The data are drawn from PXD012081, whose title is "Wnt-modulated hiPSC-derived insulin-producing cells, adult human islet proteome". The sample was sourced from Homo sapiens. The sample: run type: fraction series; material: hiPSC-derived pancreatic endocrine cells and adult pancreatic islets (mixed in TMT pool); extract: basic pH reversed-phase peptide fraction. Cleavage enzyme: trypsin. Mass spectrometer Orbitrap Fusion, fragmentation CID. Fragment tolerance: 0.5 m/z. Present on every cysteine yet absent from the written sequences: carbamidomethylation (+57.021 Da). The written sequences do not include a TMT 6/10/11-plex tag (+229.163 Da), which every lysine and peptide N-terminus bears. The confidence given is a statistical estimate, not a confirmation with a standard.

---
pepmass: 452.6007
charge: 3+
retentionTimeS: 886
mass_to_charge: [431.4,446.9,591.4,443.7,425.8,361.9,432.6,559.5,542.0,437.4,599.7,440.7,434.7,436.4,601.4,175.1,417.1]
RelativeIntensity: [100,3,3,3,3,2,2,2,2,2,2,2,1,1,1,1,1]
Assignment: KYM[Oxidation]NAVR
Confidence in the match: 90%
PTMs: oxidation on M3
Calculated mass: 1354.7797 Da
Intensity explained: 5%
Cleavages seen: 1 of 6
Organism: Homo sapiens
Neutral mass: 1354.780 Da
Order taken from the database: K1-V6
Peak identities: 591.4 is b(6)++, 446.9 is parent-H2O+++